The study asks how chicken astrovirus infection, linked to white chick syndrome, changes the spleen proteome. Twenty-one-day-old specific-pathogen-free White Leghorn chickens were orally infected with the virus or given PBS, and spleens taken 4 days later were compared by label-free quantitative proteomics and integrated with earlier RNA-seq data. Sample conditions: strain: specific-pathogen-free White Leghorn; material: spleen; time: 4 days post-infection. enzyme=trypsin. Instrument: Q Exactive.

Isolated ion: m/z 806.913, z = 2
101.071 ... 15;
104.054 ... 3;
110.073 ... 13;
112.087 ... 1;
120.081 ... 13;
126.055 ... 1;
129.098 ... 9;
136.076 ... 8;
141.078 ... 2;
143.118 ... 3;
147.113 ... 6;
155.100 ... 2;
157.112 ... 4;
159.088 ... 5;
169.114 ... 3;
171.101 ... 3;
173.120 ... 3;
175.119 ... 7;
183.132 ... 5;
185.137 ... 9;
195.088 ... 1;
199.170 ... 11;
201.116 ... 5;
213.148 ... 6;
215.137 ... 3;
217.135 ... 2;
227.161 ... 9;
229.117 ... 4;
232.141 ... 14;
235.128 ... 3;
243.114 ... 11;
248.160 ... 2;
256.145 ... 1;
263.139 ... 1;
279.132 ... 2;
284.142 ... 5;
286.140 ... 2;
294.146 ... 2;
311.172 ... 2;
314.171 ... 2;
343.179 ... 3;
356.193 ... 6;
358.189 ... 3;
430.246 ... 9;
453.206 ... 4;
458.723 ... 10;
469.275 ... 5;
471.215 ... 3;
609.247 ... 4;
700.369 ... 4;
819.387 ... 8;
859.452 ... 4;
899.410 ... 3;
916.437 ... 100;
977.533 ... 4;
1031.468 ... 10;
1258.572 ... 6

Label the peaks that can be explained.
101.07 [imm. Q] | 112.09 [imm. R-17] | 175.12 [y1] | 229.12 [internal-LD] | 232.14 [y2] | 286.14 [internal-IDG] | 356.19 [internal-LQN] | 458.72 [y8^2] | 469.28 [b4] | 609.25 [y5] | 819.39 [y7] | 899.41 [y8-17] | 916.44 [y8] | 1031.47 [y9]

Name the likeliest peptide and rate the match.
ILQNLDPPIC(+45.99)IDGR [0.99]

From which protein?
RNA binding motif protein 6 (RBM6, A0A1D5PAD2), residues 755 to 768 (shared; other genes: 1).

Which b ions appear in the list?
b4.